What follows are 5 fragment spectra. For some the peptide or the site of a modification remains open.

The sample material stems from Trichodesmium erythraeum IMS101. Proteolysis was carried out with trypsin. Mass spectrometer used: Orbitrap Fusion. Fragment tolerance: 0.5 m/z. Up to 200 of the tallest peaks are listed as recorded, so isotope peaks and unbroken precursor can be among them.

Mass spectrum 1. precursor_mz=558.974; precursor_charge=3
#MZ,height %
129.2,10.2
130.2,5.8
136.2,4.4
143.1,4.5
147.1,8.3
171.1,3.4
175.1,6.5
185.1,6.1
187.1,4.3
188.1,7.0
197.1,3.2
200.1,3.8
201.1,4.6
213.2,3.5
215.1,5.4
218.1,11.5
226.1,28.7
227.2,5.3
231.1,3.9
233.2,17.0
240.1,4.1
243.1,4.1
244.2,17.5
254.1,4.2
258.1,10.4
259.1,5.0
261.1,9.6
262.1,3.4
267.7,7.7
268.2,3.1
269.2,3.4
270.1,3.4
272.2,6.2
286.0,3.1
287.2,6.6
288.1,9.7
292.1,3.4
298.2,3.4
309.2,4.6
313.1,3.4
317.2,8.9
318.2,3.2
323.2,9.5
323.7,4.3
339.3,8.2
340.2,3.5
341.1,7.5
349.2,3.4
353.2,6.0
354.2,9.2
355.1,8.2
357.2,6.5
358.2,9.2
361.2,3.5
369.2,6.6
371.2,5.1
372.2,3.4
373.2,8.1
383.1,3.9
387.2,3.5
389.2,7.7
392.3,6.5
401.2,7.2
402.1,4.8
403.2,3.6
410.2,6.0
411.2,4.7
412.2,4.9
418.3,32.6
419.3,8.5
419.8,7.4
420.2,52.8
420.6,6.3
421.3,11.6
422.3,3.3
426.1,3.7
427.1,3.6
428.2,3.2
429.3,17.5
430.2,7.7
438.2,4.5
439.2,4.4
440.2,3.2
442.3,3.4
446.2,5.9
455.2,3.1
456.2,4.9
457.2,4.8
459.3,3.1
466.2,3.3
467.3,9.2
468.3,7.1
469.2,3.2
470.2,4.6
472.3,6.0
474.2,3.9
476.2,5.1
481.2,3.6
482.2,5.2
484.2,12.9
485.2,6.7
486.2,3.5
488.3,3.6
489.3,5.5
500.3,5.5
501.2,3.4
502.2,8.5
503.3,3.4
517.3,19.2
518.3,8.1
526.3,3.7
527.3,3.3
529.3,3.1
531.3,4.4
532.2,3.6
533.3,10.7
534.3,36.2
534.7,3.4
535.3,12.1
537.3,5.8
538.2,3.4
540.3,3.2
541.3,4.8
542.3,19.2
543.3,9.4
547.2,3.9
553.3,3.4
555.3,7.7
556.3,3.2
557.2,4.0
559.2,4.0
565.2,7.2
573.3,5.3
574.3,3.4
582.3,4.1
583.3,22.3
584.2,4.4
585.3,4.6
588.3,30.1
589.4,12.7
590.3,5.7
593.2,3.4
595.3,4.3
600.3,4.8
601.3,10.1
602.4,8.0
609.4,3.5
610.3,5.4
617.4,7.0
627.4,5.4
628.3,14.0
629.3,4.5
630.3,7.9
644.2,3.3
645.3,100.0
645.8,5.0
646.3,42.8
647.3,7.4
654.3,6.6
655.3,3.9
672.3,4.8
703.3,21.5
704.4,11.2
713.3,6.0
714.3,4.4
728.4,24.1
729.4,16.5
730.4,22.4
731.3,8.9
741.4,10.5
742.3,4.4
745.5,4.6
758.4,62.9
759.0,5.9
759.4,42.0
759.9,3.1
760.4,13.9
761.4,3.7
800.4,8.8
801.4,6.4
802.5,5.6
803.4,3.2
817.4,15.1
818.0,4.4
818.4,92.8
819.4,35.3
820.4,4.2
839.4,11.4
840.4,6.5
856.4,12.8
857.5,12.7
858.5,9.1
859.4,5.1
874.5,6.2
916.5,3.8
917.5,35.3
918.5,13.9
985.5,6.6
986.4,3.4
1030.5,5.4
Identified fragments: 147.1 -> y(1) +K | 218.1 -> y(2) +A | 317.2 -> y(3) +V | 418.3 -> y(4) +T | 531.3 -> y(5) +I | 588.3 -> y(6) +G | 703.3 -> y(7) +D | 818.4 -> y(8) +N(deam) | 917.5 -> y(9) +V | 1030.5 -> y(10) +I | 292.1 -> b(2) +KY | 349.2 -> b(3) +G | 420.2 -> b(4) +A | 517.3 -> b(5) +P | 645.3 -> b(6) +Q | 323.2 -> b(6)++ | 758.4 -> b(7) +I | 429.3 -> b(8)++ +V | 800.4 -> y(8)-H2O | 839.4 -> b(8)-H2O | 730.4 -> a(7) | 628.3 -> y(12)++ or b(6)-NH3 | 419.3 -> y(4) 13C | 518.3 -> b(5) 13C | 589.4 -> y(6) 13C | 704.4 -> y(7) 13C | 819.4 -> y(8) 13C | 840.4 -> b(8)-H2O 13C | 918.5 -> y(9) 13C
Top hit: KYGAPQIVN(deam)DGITVAK
Confidence: 90%
Also possible: none found

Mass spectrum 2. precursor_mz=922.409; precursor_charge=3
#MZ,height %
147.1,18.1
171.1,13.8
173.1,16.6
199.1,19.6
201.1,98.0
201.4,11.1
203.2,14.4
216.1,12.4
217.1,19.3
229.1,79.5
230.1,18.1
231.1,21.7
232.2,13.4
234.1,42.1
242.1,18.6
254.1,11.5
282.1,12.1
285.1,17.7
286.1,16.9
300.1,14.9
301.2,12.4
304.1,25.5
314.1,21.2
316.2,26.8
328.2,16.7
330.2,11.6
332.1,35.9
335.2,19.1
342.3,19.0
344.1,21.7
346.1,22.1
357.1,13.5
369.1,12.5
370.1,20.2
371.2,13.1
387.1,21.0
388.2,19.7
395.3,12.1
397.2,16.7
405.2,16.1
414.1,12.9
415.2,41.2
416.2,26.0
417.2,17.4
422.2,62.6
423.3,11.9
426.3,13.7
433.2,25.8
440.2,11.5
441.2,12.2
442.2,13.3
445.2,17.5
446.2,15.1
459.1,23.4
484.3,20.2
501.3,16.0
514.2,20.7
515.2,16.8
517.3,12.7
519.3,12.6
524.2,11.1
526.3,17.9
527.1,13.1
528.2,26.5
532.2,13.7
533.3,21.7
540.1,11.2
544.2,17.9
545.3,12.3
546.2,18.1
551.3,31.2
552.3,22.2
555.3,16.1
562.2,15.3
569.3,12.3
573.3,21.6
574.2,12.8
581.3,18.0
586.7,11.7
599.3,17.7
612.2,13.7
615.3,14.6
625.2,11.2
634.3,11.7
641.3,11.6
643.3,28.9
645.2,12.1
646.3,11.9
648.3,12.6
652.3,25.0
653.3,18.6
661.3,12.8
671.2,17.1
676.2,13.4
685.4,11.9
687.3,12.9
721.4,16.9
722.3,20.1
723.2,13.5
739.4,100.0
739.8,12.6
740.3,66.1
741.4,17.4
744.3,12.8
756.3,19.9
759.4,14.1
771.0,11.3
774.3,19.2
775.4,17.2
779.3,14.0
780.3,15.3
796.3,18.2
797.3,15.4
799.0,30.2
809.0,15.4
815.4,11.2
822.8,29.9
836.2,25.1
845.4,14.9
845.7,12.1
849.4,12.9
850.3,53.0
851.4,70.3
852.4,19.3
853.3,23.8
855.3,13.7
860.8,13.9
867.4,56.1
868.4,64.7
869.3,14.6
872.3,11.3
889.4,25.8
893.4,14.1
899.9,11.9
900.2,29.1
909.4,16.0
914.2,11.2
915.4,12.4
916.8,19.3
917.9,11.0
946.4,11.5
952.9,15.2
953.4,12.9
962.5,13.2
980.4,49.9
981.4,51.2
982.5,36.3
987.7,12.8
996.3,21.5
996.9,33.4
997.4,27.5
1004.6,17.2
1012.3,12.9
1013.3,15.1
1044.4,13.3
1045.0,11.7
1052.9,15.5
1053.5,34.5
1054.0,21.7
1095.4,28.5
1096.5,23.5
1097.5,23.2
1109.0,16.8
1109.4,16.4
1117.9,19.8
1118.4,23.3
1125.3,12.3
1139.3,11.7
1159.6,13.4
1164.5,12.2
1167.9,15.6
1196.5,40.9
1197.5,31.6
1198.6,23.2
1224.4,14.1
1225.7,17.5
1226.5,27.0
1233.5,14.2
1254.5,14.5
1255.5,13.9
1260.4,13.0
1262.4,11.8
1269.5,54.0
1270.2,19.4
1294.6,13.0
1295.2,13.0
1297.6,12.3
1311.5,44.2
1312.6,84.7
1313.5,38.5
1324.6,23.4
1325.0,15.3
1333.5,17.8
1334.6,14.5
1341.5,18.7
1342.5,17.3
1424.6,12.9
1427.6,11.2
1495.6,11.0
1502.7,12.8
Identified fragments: 147.1 -> y(1) +K | 234.1 -> y(2) +S | 335.2 -> y(3) +T | 422.2 -> y(4) +S | 551.3 -> y(5) +E | 652.3 -> y(6) +T | 739.4 -> y(7) +S | 867.4 -> y(8) +Q | 980.4 -> y(9) +I | 1095.4 -> y(10) +D | 1196.5 -> y(11) +T | 1311.5 -> y(12) +D | 1424.6 -> y(13) +I | 952.9 -> y(18)++ | 996.9 -> y(19)++ +S | 1052.9 -> y(20)++ +L | 1225.7 -> y(23)++ +DTE | 1269.5 -> y(24)++ +S | 1333.5 -> y(25)++ +E | 229.1 -> b(2) +VE | 316.2 -> b(3) +S | 532.2 -> b(5) +DT | 661.3 -> b(6) +E | 774.3 -> b(7) +L | 1254.5 -> b(12) | 1341.5 -> b(13) +S | 671.2 -> b(13)++ | 893.4 -> b(17)++ | 217.1 -> y(2)-NH3 | 405.2 -> y(4)-NH3 | 533.3 -> y(5)-H2O | 634.3 -> y(6)-H2O | 722.3 -> y(7)-NH3 | 1294.6 -> y(12)-NH3 | 514.2 -> b(5)-H2O | 643.3 -> b(6)-H2O | 201.1 -> a(2) | 756.3 -> y(14)++ or b(7)-H2O | 849.4 -> y(8)-H2O or y(16)++ | 423.3 -> y(4) 13C | 1096.5 -> y(10) 13C | 1197.5 -> y(11) 13C | 1255.5 -> b(12) 13C | 1342.5 -> b(13) 13C
Top hit: VESDTELSADNASIDTDIQSTESTSK and a sodium ion in place of a proton (+21.982 Da), position not fixed by the fragments
Confidence: 90%
Also possible: none found

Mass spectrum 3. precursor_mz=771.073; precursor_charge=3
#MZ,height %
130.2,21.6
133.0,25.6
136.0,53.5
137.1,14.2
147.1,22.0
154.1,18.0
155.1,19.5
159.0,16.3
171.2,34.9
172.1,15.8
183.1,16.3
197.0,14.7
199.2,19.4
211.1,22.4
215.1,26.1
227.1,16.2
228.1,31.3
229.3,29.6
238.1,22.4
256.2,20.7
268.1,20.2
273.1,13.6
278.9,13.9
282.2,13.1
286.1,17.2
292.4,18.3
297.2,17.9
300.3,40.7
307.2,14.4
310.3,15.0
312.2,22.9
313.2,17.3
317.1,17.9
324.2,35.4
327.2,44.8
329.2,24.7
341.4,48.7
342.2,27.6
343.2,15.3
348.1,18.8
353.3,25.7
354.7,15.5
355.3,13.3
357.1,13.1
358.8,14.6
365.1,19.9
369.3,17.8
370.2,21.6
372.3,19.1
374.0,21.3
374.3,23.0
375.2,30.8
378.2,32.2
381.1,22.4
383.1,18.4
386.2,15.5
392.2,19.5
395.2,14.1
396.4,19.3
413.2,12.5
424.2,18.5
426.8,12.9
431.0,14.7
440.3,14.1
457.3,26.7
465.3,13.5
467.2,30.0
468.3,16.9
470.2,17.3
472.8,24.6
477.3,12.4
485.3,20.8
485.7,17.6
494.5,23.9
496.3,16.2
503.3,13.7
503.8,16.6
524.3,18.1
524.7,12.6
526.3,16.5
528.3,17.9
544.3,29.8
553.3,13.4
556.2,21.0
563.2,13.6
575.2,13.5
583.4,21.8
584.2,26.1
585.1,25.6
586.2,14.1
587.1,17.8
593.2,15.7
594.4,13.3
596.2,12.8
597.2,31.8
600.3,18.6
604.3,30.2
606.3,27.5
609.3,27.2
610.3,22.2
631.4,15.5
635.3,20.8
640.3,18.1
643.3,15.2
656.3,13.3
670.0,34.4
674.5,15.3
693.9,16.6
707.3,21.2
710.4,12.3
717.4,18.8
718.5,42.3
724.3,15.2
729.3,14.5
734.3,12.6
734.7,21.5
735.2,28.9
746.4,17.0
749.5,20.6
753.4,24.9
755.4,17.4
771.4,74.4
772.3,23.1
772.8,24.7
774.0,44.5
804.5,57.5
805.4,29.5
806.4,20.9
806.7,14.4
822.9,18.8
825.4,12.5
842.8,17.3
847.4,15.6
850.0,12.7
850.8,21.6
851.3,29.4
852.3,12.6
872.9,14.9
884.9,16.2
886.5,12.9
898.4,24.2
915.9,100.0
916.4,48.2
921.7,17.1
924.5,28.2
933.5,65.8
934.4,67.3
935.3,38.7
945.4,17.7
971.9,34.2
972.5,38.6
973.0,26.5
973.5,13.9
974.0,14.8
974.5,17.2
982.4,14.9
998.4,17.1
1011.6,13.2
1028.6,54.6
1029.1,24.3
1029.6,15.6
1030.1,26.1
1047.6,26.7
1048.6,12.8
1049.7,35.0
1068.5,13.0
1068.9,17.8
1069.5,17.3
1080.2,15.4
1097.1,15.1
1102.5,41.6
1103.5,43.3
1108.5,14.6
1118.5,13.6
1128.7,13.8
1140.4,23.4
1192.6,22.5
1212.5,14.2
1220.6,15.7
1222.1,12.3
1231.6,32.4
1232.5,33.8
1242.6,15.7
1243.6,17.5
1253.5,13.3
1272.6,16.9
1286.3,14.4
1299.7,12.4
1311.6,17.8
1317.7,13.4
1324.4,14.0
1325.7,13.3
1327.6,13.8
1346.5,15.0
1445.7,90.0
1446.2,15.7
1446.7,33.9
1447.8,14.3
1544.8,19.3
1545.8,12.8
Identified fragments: no assignments
Top hit: unidentified

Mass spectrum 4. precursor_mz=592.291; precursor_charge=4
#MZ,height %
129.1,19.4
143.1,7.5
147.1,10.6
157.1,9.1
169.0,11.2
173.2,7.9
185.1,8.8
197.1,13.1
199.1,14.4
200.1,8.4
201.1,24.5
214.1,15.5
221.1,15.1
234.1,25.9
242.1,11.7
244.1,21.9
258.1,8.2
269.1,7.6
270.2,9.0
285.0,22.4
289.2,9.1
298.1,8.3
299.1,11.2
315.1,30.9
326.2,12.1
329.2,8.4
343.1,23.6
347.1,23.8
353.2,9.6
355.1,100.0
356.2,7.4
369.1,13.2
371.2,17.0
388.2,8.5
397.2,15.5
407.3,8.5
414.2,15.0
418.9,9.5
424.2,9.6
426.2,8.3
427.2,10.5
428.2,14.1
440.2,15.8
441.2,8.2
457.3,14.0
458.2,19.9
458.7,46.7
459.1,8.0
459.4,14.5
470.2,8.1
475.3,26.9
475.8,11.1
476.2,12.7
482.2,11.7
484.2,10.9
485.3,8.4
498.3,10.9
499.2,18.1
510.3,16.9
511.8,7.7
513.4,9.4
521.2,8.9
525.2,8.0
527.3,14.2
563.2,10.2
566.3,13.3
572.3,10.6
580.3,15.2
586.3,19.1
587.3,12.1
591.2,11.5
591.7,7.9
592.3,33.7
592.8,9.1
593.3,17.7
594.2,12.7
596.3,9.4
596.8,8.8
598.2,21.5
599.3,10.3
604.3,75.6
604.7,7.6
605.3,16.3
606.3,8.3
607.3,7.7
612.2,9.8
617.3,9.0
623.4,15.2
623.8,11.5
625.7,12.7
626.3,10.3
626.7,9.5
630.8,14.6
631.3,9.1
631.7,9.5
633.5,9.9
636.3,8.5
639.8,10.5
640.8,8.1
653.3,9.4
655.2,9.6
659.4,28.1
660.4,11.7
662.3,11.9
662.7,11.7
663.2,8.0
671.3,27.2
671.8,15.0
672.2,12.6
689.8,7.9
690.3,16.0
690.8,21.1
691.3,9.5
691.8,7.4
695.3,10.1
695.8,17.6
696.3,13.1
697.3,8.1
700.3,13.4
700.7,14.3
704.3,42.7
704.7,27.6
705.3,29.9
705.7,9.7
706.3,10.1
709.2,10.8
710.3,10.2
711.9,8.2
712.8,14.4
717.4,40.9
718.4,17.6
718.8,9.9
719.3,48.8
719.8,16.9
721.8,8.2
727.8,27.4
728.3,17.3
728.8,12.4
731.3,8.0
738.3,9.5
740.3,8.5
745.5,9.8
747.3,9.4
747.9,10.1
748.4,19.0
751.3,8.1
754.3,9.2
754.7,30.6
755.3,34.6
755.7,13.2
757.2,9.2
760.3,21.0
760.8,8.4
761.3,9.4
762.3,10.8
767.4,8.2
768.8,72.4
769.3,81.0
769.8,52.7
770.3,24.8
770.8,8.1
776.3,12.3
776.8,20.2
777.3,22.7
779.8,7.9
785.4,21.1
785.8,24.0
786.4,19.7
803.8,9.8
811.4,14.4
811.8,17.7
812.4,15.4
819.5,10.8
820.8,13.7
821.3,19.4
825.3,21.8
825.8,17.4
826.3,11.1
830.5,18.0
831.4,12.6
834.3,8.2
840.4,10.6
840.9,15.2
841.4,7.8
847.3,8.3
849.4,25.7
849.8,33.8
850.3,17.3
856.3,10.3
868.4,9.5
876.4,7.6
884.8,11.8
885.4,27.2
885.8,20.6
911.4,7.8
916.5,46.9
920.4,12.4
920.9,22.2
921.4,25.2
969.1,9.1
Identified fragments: 147.1 -> y(1) +K | 234.1 -> y(2) +S | 347.1 -> y(3) +I | 475.3 -> y(4) +Q | 604.3 -> y(5) +E | 717.4 -> y(6) +I | 830.5 -> y(7) +L | 849.8 -> y(16)++ | 214.1 -> b(2) +VN | 343.1 -> b(3) +E | 414.2 -> b(4) +A | 527.3 -> b(5) +L | 598.2 -> b(6) +A | 769.3 -> b(16)++ | 911.4 -> y(18)-H2O++ | 315.1 -> a(3) | 599.3 -> b(6) 13C | 718.4 -> y(6) 13C
Top hit: VNEALAAGADLAGSEELIEQISK with a calcium ion in place of two protons (+37.947 Da); the site is not settled
Confidence: 90%
Also possible: none found

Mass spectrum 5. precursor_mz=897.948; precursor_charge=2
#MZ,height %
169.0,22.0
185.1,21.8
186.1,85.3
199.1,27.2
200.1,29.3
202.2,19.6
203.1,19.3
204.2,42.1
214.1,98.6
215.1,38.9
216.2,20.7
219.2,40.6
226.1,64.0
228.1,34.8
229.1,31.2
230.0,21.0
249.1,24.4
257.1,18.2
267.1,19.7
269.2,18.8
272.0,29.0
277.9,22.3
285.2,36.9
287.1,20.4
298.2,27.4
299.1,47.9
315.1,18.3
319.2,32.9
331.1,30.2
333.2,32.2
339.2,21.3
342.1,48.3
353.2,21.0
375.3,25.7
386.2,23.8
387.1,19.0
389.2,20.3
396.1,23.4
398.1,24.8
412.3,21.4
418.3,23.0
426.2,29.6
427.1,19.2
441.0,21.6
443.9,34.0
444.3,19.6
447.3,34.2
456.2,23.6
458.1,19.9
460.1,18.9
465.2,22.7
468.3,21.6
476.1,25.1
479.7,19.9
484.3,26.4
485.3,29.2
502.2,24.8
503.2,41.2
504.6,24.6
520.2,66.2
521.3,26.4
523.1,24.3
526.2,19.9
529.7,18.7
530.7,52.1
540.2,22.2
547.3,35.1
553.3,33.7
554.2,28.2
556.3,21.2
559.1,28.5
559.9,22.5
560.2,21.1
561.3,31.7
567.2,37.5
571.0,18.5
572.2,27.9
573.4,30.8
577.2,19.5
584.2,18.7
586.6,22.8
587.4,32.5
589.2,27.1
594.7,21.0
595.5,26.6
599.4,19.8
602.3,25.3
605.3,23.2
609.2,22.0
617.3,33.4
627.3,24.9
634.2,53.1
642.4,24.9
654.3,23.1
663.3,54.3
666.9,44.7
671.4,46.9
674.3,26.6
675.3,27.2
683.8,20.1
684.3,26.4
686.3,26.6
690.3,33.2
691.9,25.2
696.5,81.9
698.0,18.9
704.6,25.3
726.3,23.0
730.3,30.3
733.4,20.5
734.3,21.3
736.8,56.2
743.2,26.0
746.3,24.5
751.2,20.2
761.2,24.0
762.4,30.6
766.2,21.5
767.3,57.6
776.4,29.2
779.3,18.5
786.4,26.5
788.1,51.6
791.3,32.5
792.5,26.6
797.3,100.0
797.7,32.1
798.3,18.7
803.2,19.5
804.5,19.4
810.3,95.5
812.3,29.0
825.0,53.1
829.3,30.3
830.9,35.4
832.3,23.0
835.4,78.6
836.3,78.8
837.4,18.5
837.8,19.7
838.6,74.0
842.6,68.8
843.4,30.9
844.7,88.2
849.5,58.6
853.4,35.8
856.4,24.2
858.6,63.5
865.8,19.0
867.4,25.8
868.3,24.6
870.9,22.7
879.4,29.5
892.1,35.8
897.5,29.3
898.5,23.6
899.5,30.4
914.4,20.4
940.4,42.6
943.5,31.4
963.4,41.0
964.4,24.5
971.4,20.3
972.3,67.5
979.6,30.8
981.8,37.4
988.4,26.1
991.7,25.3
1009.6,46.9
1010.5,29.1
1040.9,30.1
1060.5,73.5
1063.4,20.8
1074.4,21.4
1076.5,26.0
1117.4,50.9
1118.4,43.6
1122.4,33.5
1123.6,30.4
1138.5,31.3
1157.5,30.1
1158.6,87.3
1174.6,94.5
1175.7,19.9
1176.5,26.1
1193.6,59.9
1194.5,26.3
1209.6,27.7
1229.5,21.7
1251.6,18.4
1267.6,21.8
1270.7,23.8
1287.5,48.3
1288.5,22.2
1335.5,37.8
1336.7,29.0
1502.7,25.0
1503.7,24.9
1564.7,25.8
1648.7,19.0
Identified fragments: 204.2 -> y(2) +GK | 319.2 -> y(3) +N(deam) | 520.2 -> y(5) +SN | 634.2 -> y(6) +N | 797.3 -> y(7) +Y | 1009.6 -> y(9) +IV | 1122.4 -> y(10) +L | 1193.6 -> y(11) +A | 214.1 -> b(2) +NV | 285.2 -> b(3) +A | 386.2 -> b(4) +T | 602.3 -> b(6) +SE | 786.4 -> b(8) +AL | 1648.7 -> b(16) | 502.2 -> y(5)-H2O | 779.3 -> y(7)-H2O | 1564.7 -> y(15)-NH3 | 267.1 -> b(3)-H2O | 456.2 -> b(5)-NH3 | 584.2 -> b(6)-H2O | 257.1 -> a(3) | 186.1 -> a(2) or y(2)-H2O | 521.3 -> y(5) 13C | 1010.5 -> y(9) 13C | 1194.5 -> y(11) 13C
Top hit: NVATSEALIVYNSNN(deam)GK
Confidence: 98%
Also possible: none found